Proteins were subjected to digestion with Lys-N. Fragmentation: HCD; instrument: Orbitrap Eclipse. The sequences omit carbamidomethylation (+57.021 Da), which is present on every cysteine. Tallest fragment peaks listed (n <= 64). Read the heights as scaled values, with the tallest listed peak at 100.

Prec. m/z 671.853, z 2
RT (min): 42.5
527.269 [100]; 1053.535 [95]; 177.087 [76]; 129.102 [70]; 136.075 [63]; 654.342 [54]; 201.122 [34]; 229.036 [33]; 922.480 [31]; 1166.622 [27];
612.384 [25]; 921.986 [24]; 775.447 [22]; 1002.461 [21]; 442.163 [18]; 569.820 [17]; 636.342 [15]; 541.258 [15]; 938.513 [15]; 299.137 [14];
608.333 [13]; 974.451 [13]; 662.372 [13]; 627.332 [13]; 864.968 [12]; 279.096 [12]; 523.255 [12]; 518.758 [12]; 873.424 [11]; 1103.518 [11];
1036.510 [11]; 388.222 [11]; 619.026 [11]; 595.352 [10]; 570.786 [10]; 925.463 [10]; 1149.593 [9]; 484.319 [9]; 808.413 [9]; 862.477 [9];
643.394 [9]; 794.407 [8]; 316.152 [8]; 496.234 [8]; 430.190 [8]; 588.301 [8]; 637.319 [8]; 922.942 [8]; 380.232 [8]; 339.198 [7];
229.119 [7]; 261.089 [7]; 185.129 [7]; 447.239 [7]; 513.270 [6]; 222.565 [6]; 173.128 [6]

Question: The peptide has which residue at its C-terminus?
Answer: Alanine (A).

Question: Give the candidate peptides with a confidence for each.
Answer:
  KKNLQYYDISA [near certain]

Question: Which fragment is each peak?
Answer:
* 136.075 = immonium Y
* 173.128 = int IS-CO
* 177.087 = y2
* 201.122 = int IS
* 229.119 = int DI
* 279.096 = int YD
* 316.152 = int DIS
* 388.222 = b6++
* 442.163 = int YYD
* 484.319 = b4
* 518.758 = b8-NH3++
* 527.269 = b8++
* 595.352 = b5-NH3
* 612.384 = b5
* 627.332 = b10++
* 775.447 = b6
* 938.513 = b7
* 1036.510 = b8-NH3
* 1053.535 = b8
* 1149.593 = b9-NH3
* 1166.622 = b9